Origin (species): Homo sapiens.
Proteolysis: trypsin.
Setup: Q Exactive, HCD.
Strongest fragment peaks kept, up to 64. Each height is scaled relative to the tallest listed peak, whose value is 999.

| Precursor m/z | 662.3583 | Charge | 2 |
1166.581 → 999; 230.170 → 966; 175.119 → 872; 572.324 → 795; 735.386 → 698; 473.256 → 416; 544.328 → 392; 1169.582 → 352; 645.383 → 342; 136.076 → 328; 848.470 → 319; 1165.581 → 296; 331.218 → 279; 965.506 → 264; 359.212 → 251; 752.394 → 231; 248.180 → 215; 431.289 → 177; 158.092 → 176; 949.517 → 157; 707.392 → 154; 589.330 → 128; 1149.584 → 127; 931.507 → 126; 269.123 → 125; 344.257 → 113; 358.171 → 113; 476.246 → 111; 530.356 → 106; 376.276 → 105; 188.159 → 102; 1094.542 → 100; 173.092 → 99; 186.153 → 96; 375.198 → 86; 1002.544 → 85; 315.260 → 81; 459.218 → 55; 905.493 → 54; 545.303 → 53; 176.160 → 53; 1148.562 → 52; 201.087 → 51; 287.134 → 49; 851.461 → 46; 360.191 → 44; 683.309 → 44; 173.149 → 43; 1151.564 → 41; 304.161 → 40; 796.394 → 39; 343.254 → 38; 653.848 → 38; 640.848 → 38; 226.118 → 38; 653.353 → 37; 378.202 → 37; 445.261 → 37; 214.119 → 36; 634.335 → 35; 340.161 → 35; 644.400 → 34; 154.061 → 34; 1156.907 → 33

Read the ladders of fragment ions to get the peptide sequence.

Precursor record: m/z 662.3583 | charge 2+ | neutral mass 1322.702 Da.

y series, C-terminal residue first, counted from water plus a proton (19.018):
y1 175.119: +156.101 = R
y2 304.161: +129.042 = E
y3 375.198: +71.037 = A
y4 476.246: +101.048 = T
y5 589.330: +113.084 = L/I
y6 752.394: +163.064 = Y
y7 851.461: +99.067 = V
y8 965.506: +114.045 = N
Remaining mass between the last y ion and MH+: 358.20 = E with the terminal +229.16

Here is the b series, read from the N-terminus and starting from a proton (1.007):
b1 359.212: +358.205 = E with the terminal +229.16
b2 473.256: +114.044 = N
b3 572.324: +99.068 = V
b4 735.386: +163.062 = Y
b5 848.470: +113.084 = L/I
b6 949.517: +101.047 = T
Final b -> MH+ less water: 356.18 = an unassigned stretch

The peptide comes out as (+229.16)-ENVYLTAER, calculated mass 1322.703 Da. The masses do not tell L from I, so that choice is not read from the ladders.

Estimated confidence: 99%
Matched peaks: 136.076 Y immonium, 158.092 y1-NH3, 173.092 internal TA, 175.119 y1, 201.087 internal AE, 214.119 internal NV, 230.170 intact tag, 287.134 y2-NH3, 304.161 y2, 331.218 a1, 358.171 y3-NH3, 359.212 b1, 360.191 internal YLT-H2O, 375.198 y3, 378.202 internal YLT, 445.261 a2, 459.218 y4-NH3, 473.256 b2, 476.246 y4, 544.328 a3, 572.324 b3, 589.330 y5, 653.353 prec-H2O++, 653.848 prec-NH3++, 707.392 a4, 735.386 b4, 752.394 y6, 848.470 b5, 851.461 y7, 931.507 b6-H2O, 949.517 b6, 965.506 y8, 1002.544 b7-H2O